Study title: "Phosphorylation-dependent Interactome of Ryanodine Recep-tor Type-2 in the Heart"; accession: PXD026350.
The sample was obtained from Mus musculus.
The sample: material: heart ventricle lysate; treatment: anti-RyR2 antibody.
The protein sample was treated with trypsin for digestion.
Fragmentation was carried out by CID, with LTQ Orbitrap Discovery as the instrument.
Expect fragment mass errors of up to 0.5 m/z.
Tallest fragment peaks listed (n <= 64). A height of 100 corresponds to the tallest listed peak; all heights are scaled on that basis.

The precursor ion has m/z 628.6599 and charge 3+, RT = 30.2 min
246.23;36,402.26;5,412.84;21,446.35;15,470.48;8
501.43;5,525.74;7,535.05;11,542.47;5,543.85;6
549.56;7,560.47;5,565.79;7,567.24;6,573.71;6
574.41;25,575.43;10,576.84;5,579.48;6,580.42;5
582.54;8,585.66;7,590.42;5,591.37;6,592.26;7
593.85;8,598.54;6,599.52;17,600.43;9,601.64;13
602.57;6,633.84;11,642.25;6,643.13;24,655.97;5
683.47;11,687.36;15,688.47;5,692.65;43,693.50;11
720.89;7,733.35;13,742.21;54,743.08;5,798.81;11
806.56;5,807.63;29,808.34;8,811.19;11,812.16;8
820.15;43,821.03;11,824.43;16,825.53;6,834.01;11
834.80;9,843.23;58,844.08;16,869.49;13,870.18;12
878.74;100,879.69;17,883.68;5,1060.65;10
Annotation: 246.23 is y(2), 402.26 is b(4), 412.84 is y(7)^2, 446.35 is y(4), 470.48 is y(8)^2, 501.43 is b(5), 535.05 is y(9)^2, 574.41 is y(5), 575.43 is y(5) 13C, 599.52 is y(10)^2 or b(11)^2, 633.84 is y(11)-18^2, 643.13 is y(11)^2, 655.97 is b(12)^2, 683.47 is y(12)-18^2, 687.36 is y(6) or b(7), 692.65 is y(12)^2, 742.21 is y(13)^2, 806.56 is y(7)-18, 807.63 is y(14)^2, 811.19 is b(15)-18^2, 820.15 is b(15)^2, 824.43 is y(7), 825.53 is y(7) 13C, 834.01 is y(15)-18^2, 843.23 is y(15)^2, 869.49 is y(16)-18^2, 878.74 is y(16)^2, 1060.65 is b(10)
Interpretation: KAAMVVSEEDHLKAEAR
How sure: very high
PTMs: none; Calculated mass: 1882.9571 Da; Bonds covered: 12 of 16; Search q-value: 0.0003; Protein: Ryanodine receptor 2 (Ryr2, E9Q401); Location: 3328-3344; Order not fixed by the main ion series: S7-E8, H11-L12, A14-E15, A16-R17